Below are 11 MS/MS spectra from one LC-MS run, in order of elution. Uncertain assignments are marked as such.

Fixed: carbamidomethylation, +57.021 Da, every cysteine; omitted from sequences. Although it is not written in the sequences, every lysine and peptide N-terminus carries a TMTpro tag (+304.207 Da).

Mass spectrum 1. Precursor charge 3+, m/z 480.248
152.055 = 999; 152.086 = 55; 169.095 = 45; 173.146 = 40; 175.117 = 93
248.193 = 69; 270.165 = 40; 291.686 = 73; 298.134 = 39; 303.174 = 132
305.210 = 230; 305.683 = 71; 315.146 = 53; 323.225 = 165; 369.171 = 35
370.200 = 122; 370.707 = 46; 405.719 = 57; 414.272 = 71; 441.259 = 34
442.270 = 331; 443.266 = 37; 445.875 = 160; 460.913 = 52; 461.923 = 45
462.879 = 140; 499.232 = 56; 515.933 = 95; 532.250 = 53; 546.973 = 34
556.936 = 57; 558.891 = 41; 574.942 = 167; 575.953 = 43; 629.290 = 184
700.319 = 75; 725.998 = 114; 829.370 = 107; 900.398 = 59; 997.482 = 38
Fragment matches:
442.270	b1
305.210	whole tag
629.290	y6
303.174	y3
370.200	b4++
829.370	y8
175.117	y1
700.319	y7
414.272	a1
305.683	b3++
900.398	y9
405.719	b5++
499.232	y10++
532.250	y5
315.146	y6++
270.165	b2++
298.134	PAE internal
369.171	PAEA internal
Interpretation: HPAEAPNN(deam)GAR
Probability: 0.95
Next best: none in contention
Bonds covered: 8 of 10; Taxon: Homo sapiens; Observed mass: 1437.722 Da; Residues the ladder does not order: N7-N8, G9-A10

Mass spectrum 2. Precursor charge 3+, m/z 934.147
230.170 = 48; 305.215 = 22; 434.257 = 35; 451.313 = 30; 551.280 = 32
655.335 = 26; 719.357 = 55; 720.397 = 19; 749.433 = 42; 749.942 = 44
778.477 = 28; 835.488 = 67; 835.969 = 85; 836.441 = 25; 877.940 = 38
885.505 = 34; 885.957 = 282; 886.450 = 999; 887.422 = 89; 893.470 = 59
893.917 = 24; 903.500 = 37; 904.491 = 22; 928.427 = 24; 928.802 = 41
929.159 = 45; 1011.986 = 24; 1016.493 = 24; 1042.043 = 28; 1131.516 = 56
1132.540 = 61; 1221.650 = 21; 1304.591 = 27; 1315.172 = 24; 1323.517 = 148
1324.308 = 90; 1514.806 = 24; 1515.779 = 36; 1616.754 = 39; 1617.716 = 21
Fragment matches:
835.488	y10++
1131.516	b8
719.357	b4
749.433	y8++
434.257	b1
451.313	y1
778.477	y4
1016.493	b7
1011.986	b14++
305.215	whole tag
Interpretation: EGNNPAEN(deam)GDAKTDQAQK
Probability: 0.80
Next best: something unlisted (0.20)
Observed mass: 2799.419 Da

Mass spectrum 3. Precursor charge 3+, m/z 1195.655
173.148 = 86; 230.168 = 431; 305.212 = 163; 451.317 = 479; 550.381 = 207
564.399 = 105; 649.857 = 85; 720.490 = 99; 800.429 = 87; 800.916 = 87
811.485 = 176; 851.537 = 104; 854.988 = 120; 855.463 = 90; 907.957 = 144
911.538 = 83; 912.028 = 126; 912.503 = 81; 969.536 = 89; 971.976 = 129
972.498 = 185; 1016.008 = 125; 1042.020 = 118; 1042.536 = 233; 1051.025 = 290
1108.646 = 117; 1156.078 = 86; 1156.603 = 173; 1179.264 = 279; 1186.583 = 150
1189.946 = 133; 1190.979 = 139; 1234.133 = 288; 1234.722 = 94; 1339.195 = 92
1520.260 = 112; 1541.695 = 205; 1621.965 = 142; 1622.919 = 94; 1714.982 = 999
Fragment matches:
451.317	y1
550.381	y2
305.212	whole tag
1108.646	y7
851.537	y5
Interpretation: AKESWEMNSEEKLEQSTIVK as its M+2 isotope
Probability: 0.55
Next best: something unlisted (0.45)
Observed mass: 3583.943 Da (M+2 peak)

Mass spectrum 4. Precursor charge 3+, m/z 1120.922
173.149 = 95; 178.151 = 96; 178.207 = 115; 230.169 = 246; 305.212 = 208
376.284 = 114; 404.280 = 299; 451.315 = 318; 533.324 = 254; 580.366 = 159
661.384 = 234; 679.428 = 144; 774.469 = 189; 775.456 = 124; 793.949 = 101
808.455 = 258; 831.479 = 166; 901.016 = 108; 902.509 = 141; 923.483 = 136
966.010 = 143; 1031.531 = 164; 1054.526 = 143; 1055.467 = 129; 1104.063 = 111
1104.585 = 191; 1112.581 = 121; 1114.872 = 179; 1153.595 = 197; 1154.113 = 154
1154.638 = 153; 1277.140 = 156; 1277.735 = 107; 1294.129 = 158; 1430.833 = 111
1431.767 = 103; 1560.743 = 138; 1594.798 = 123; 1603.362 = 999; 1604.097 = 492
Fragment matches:
451.315	y1
404.280	b1
808.455	y4
533.324	b2
661.384	b3
305.212	whole tag
1153.595	y7
1104.585	b15++
774.469	b4
831.479	b5
580.366	y2
1294.129	y18++
1277.140	b18++
1154.113	b16++
679.428	y3
1054.526	y6
902.509	b6
1560.743	b12
923.483	y5
376.284	a1
901.016	y10++
Interpretation: VEQLGAEGN(deam)VEESQKVMDEVEK
Probability: 0.35
Next best: VEQLGAEGNVEESQ(deam)KVMDEVEK (0.35); VEQLGAEGNVEESQKVMDEVEK as its M+1 isotope (0.20)
Observed mass: 3359.744 Da

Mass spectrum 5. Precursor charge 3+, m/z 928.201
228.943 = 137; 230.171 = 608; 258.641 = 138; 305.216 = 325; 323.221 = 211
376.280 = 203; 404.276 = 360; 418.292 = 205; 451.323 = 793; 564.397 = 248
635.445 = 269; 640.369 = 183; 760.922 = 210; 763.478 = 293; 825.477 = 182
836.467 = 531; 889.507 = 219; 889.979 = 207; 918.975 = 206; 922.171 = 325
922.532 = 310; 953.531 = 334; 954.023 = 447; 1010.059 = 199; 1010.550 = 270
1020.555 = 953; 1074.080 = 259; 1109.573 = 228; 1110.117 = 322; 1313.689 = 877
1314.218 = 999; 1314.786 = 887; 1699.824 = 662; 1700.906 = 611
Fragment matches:
451.323	y1
954.023	b11++
404.276	b1
1110.117	b14++
922.532	precursor-NH3+++
1010.550	b12++
635.445	y3
564.397	y2
889.979	b10++
376.280	a1
640.369	b6++
825.477	b9++
Interpretation: VAQEKDQLQ(deam)EQLQALK
Probability: 0.50
Next best: VAQEKDQ(deam)LQEQLQALK (0.30); VAQEKDQLQEQ(deam)LQALK (0.05); VAQEKDQLQEQLQ(deam)ALK (0.05)
Same sequence; the site is what is uncertain.
Taxon: Homo sapiens; Observed mass: 2781.581 Da

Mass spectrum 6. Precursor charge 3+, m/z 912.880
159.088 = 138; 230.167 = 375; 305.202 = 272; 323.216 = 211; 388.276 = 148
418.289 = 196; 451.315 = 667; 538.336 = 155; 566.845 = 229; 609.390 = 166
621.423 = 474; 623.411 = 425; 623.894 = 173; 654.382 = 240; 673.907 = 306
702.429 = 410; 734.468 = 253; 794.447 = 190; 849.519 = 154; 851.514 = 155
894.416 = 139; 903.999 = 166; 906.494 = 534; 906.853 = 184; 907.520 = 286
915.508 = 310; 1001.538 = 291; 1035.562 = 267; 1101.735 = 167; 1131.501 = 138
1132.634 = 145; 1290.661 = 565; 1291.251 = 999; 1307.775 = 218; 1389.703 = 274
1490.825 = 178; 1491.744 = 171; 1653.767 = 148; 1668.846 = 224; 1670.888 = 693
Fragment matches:
451.315	y1
906.494	y15-NH3++
621.423	y3
623.411	b6++
1490.825	y12
Interpretation: LKGPQITGPSLEGDLGLK as its M+1 isotope
Probability: 0.40
Next best: something unlisted (0.60)
Observed mass: 2735.618 Da (M+1 peak)

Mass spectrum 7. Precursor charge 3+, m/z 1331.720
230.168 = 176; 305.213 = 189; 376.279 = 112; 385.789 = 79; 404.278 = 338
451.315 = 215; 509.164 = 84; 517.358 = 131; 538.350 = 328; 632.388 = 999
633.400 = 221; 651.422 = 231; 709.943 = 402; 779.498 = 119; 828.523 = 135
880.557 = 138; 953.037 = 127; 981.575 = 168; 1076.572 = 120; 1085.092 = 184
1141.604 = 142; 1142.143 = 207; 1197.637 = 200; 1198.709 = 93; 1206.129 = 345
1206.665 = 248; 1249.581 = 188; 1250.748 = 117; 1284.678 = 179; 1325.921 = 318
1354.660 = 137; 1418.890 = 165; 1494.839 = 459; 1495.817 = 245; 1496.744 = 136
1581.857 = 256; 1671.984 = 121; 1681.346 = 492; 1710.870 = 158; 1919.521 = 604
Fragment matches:
632.388	b3
1494.839	y11
709.943	b8++
404.278	b1
538.350	y2
1581.857	y12
451.315	y1
1197.637	b17-NH3++
305.213	whole tag
1085.092	b15++
1284.678	y9
981.575	y6
1418.890	b8
880.557	y5
828.523	b5
517.358	b2
953.037	b13++
1076.572	b15-NH3++
779.498	y4
Interpretation: VIDPVTGKPCAGTTYLESPLSSETTQLSK as its M+1 isotope
Probability: 0.99
Next best: none in contention
Bonds covered: 15 of 28; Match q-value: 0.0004; Taxon: Homo sapiens; Observed mass: 3992.138 Da (M+1 peak); Residues the ladder does not order: P4-V5, T6-K8, P9-T13, T14-Y15, L16-E17, P19-L20, S21-E23, Q26-L27

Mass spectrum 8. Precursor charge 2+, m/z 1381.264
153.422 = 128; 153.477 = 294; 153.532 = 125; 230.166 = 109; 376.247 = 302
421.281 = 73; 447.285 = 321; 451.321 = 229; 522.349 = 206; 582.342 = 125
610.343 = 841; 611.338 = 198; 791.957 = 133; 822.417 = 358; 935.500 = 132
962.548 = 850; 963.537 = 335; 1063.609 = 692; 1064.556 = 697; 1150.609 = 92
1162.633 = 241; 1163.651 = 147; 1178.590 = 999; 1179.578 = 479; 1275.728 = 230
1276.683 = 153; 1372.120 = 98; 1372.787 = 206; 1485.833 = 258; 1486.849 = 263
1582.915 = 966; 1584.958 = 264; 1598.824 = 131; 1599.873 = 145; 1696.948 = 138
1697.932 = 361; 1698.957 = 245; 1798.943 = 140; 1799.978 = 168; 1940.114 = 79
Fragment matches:
1178.590	b8
1582.915	y12
962.548	y6
610.343	b3
1064.556	b7
1063.609	y7
1697.932	b13
822.417	b5
447.285	b2
376.247	b1
1275.728	y9
451.321	y1
522.349	y2
1798.943	b14
1696.948	y13
791.957	y12++
935.500	b6
582.342	a3
Interpretation: AAYPDLENPPLLVTPSQQAK as its M+1 isotope
Probability: 0.75
Next best: AAYPDLEN(deam)PPLLVTPSQQAK (0.15)
The extra dalton could be deamidation or an isotope peak.
Taxon: Homo sapiens; Observed mass: 2760.513 Da (M+1 peak)

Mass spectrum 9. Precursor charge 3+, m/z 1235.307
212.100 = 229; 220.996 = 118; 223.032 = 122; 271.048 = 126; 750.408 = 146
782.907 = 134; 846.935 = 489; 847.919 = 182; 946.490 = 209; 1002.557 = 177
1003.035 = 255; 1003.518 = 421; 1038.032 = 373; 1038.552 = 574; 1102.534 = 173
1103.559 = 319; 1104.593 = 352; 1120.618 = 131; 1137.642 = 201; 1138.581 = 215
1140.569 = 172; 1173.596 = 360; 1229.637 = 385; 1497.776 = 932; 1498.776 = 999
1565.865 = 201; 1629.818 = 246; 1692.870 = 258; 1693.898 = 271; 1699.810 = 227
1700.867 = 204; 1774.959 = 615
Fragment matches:
1498.776	y14
846.935	b13++
1003.518	y9
1229.637	precursor-NH3+++
1038.032	b17++
1173.596	y11
1103.559	b18++
1692.870	b13
1629.818	y15
946.490	y8
1700.867	y16
1137.642	b7
1002.557	b16++
782.907	b12++
1120.618	b7-NH3
Interpretation: ERESFLAPSSGVQPTLAMPN(deam)IAVGQNVTVTER
Probability: 0.50
Next best: ERESFLAPSSGVQPTLAMPNIAVGQNVTVTER as its M+1 isotope (0.20); something unlisted (0.30)
The extra dalton could be deamidation or an isotope peak.
Observed mass: 3702.899 Da

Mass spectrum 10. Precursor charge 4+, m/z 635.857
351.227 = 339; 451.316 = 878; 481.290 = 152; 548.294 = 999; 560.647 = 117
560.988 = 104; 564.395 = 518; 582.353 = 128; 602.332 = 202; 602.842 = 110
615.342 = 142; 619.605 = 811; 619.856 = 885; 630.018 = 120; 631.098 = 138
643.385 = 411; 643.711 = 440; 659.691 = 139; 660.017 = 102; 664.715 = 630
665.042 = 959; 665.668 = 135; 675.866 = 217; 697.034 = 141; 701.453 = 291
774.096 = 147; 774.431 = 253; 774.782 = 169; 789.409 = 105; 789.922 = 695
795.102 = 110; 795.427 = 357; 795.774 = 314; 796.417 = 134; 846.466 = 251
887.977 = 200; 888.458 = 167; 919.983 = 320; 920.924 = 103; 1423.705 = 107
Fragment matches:
548.294	b3
619.856	precursor-CH4SO++++ iso1
451.316	y1
619.605	precursor-CH4SO++++
789.922	b12++
664.715	y14+++
564.395	y2
351.227	y3++
919.983	b14++
701.453	y3
846.466	b13++
675.866	b10++
602.332	b9++
481.290	y5++
697.034	b16+++
631.098	precursor-H2O++++
Interpretation: AGDLRDTGIFLDLM(ox)HLK as its M+1 isotope
Probability: 0.99
Next best: none in contention
Bonds covered: 8 of 16; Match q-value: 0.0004; Observed mass: 2539.399 Da (M+1 peak); Residues the ladder does not order: A1-D3, L4-I9, L11-D12

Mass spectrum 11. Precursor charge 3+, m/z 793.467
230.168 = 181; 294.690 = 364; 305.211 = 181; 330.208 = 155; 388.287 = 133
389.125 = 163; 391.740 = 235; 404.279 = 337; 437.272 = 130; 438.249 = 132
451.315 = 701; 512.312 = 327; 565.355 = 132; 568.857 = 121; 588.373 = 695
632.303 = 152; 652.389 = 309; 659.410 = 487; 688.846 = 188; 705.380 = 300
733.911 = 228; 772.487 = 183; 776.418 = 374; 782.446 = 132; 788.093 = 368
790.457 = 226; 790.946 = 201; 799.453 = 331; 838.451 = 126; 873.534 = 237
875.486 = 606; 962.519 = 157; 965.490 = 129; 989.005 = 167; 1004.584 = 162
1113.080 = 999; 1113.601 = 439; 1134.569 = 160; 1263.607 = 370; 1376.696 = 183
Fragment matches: no assignments
Interpretation: unassigned
Observed mass: 2377.379 Da

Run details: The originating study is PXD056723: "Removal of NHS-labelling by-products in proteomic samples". The study's record names Homo sapiens and Bos taurus. Recorded for this sample: strain: Expi293; material: cell line tryptic peptides; treatment: Tris quench. Proteins were digested with trypsin. Note that the data were acquired on Orbitrap Ascend with HCD fragmentation.